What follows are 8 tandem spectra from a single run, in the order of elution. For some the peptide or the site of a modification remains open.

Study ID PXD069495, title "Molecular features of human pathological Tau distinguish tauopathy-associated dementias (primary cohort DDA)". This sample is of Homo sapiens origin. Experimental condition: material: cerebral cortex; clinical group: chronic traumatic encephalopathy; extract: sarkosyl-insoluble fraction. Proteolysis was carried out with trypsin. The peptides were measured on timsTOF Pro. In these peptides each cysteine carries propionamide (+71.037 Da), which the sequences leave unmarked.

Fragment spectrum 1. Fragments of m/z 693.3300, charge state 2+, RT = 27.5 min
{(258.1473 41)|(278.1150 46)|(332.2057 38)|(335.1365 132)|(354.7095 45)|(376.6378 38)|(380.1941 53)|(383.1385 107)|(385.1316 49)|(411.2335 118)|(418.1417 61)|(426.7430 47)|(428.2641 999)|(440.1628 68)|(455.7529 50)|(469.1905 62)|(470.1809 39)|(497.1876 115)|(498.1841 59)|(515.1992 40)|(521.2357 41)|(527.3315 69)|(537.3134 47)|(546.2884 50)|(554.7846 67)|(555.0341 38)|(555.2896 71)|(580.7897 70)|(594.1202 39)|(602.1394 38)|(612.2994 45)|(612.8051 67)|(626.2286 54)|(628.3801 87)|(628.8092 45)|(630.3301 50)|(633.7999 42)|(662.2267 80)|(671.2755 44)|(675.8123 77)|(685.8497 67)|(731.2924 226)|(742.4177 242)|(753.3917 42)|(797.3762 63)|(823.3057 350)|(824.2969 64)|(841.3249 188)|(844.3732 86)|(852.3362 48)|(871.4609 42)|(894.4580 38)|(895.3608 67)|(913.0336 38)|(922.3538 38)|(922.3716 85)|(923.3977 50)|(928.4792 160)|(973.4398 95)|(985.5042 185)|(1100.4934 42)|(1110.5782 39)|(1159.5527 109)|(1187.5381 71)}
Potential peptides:
- EPCGGQ(deam)NTVPGVR, 98%
Monoisotopic mass: 1384.6405 Da | Matched intensity: 47% | From protein: Hyaluronan and proteoglycan link protein 1 (HAPLN1, P10915) | Order not fixed by the main ion series: P10-R13
Explained peaks: 383.1385: b3-H2O, 411.2335: y4-NH3, 418.1417: CGGQ(deam) internal, 428.2641: y4, 440.1628: b4-H2O, 497.1876: b5-H2O, 515.1992: b5, 527.3315: y5, 626.2286: b6-H2O, 628.3801: y6, 628.8092: y12^2+, 742.4177: y7, 841.3249: b8-H2O, 871.4609: y8, 928.4792: y9, 985.5042: y10, 1159.5527: y11

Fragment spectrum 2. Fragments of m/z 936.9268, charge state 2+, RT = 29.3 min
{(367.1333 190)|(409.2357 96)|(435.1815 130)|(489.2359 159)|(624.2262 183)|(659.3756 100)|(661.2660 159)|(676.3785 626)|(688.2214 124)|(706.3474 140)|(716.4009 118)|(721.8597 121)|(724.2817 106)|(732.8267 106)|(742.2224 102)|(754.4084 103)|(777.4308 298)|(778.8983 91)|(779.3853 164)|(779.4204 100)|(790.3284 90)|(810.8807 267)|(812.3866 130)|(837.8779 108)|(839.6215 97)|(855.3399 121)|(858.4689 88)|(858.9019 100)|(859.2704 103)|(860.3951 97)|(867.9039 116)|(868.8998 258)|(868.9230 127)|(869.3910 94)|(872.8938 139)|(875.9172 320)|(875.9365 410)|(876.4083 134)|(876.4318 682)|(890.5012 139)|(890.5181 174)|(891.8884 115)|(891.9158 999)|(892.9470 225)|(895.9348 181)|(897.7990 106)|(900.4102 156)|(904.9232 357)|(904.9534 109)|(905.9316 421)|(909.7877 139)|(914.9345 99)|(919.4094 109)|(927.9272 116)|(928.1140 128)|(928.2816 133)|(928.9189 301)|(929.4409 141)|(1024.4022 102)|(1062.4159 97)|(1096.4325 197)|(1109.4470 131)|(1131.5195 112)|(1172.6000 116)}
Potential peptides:
- HN(deam)NCM(ox)ASHLTPAVYAR, 60%
Explained peaks: 367.1333: b3, 676.3785: y6, 688.2214: b5, 732.8267: b13^2+, 742.2224: b6-NH3, 777.4308: y7, 810.8807: y14^2+, 890.5012: y8, 927.9272: p-H2O^2+, 1096.4325: b9

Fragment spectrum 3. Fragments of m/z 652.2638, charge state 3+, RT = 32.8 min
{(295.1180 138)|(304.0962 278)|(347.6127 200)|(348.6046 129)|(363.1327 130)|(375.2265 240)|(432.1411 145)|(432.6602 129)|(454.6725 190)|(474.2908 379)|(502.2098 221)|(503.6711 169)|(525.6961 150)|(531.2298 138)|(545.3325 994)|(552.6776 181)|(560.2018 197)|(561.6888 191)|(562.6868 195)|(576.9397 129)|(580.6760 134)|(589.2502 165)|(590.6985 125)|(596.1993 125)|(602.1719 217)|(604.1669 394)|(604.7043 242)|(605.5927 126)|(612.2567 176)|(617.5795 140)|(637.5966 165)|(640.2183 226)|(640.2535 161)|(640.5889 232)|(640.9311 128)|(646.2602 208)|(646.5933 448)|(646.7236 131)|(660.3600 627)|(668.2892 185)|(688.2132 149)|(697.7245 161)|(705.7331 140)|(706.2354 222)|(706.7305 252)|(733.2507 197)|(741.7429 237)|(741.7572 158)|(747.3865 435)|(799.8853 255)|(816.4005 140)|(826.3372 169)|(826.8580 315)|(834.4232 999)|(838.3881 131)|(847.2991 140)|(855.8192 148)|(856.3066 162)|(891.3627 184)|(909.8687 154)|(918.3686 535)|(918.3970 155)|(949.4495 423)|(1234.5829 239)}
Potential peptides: no reliable match

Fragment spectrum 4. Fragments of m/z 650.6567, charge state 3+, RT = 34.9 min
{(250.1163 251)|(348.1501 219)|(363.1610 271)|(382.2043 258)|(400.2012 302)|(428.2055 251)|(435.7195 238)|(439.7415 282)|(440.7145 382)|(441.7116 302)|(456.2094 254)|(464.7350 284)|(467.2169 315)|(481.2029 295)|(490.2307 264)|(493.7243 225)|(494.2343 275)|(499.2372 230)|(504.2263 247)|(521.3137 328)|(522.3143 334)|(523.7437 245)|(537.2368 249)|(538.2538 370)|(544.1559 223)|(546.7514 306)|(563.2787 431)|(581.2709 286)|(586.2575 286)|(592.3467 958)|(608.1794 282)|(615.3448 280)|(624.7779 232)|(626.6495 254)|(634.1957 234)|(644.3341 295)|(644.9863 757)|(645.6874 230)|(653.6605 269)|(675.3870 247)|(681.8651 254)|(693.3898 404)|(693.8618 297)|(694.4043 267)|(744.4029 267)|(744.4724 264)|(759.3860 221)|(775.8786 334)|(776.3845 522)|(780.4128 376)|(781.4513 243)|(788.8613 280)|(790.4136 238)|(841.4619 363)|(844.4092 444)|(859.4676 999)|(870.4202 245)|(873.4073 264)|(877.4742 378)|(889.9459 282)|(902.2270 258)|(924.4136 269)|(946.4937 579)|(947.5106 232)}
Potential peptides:
- YVHKDETMS(-h2o)PSTAFQVK, 55%
- YVHKDET(-h2o)MSPSTAFQVK, 15%
- YVHKD(-h2o)ETMSPSTAFQVK, 10%
- YVHKDE(-h2o)TMSPSTAFQVK, 5%
The doubt is over which residue is modified.
From protein: Contactin-1 (CNTN1, Q12860)
Explained peaks under the best match: 382.2043: y7-NH3^2+, 400.2012: b3, 428.2055: b7-H2O^2+, 493.7243: b8-H2O^2+, 521.3137: y4, 537.2368: b9^2+, 592.3467: y5, 644.9863: p-NH3^3+, 675.3870: y6-H2O, 693.3898: y6, 775.8786: y14^2+, 776.3845: y14^2+ isotope, 780.4128: y7, 788.8613: b14^2+, 844.4092: y15^2+, 859.4676: y8-H2O, 873.4073: b7, 877.4742: y8, 946.4937: y9

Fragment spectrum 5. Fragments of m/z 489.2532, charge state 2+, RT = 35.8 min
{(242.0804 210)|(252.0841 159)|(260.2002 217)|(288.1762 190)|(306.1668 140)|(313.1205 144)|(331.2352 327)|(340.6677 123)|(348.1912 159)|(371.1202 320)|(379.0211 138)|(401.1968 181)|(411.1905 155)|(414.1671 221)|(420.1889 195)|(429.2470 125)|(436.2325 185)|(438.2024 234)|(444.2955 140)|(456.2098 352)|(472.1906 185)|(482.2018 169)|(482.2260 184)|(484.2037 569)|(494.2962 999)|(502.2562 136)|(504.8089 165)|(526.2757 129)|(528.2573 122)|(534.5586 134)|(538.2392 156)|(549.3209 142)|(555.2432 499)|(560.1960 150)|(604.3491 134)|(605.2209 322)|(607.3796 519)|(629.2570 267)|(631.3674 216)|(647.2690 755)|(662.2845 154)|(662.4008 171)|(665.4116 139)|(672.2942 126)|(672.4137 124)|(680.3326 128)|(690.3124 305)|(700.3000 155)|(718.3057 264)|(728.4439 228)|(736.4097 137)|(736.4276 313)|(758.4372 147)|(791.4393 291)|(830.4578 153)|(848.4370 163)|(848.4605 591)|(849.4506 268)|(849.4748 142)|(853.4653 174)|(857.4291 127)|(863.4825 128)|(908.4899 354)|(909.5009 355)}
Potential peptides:
- GS(-h2o)DELYAIK, 45%
- GSD(-h2o)ELYAIK, 40%
The doubt is over which residue is modified.
From protein: Protein kinase C gamma type (PRKCG, P05129)
Explained peaks under the best match: 242.0804: b3, 260.2002: y2, 331.2352: y3, 348.1912: LYA internal, 371.1202: b4, 456.2098: a5, 484.2037: b5, 494.2962: y4, 607.3796: y5, 629.2570: b6-H2O, 647.2690: b6, 690.3124: a7, 700.3000: b7-H2O, 718.3057: b7, 736.4276: y6

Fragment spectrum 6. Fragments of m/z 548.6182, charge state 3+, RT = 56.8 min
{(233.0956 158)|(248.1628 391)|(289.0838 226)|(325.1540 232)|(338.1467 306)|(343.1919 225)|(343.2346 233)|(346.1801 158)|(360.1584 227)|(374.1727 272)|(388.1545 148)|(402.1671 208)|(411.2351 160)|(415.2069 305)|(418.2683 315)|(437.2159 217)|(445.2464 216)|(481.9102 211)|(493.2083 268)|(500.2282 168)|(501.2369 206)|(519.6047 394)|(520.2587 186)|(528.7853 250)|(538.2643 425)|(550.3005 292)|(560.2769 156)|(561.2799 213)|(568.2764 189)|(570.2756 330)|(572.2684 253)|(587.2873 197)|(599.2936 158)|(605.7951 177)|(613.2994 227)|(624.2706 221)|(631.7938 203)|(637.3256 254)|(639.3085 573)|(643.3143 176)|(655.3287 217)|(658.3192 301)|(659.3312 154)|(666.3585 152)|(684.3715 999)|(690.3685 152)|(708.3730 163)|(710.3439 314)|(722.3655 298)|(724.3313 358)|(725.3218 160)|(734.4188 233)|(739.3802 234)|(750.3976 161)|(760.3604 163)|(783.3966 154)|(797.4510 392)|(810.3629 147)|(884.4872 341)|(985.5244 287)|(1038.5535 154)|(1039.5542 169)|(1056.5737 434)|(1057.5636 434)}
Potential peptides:
- N(-nh3)LDYVATSIHEAVTK, 70%
Explained peaks: 248.1628: y2, 338.1467: HEA internal, 418.2683: y4, 437.2159: HEAV internal, 528.7853: y10^2+, 666.3585: y6-H2O, 684.3715: y6, 708.3730: y13-H2O^2+, 760.3604: b7, 797.4510: y7, 884.4872: y8, 985.5244: y9, 1038.5535: y10-H2O, 1039.5542: y10-NH3, 1056.5737: y10

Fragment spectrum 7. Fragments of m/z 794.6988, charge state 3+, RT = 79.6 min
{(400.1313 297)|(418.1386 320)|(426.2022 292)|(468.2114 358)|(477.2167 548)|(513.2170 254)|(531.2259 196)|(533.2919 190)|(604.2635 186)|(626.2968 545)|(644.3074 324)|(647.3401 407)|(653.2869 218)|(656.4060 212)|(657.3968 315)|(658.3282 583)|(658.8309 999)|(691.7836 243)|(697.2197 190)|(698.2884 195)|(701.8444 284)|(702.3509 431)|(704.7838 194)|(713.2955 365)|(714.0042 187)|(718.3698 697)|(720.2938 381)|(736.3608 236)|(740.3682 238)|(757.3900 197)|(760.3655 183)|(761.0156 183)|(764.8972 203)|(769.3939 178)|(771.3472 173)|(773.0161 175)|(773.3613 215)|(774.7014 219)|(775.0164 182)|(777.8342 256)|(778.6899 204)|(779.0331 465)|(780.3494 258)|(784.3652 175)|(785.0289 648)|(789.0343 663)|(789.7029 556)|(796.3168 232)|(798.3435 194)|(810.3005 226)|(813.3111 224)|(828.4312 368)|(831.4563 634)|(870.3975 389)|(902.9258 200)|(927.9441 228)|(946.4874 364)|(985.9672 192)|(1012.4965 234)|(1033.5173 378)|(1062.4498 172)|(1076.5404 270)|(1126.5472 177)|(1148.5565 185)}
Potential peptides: unidentified

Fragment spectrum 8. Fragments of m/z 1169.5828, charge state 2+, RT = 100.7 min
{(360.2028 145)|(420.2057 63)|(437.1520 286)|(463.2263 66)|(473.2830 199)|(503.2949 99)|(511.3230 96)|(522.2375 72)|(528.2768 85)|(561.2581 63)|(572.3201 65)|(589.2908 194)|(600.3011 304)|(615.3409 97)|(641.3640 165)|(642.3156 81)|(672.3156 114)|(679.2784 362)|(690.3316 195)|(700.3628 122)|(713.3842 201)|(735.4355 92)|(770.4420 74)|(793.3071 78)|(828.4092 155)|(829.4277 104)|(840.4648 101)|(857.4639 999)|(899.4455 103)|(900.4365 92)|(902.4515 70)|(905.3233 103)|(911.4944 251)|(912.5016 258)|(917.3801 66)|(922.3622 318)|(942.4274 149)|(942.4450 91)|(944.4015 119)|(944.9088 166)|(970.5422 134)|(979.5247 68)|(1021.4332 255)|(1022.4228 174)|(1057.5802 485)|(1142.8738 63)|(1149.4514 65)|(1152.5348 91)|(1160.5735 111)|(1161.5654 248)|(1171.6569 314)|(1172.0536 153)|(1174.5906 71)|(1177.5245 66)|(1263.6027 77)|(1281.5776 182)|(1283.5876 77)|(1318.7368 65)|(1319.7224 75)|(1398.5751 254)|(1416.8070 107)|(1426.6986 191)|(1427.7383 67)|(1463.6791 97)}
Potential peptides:
- (fo)-GMYGIENEVFLSLPCILNAR, 85%
Monoisotopic mass: 2337.1497 Da | Matched intensity: 39% | From protein: L-lactate dehydrogenase B chain (LDHB, P07195) | Order not fixed by the main ion series: G1-G4, I5-E6, F10-L11, P14-I16, N18-R20
Explained peaks: 360.2028: y3, 437.1520: b4, 473.2830: y4, 679.2784: b6, 793.3071: b7, 857.4639: y7, 905.3233: b8-NH3, 922.3622: b8, 970.5422: y8, 1021.4332: b9, 1057.5802: y9, 1160.5735: p-H2O^2+, 1281.5776: b11, 1416.8070: y12, 1463.6791: b13-H2O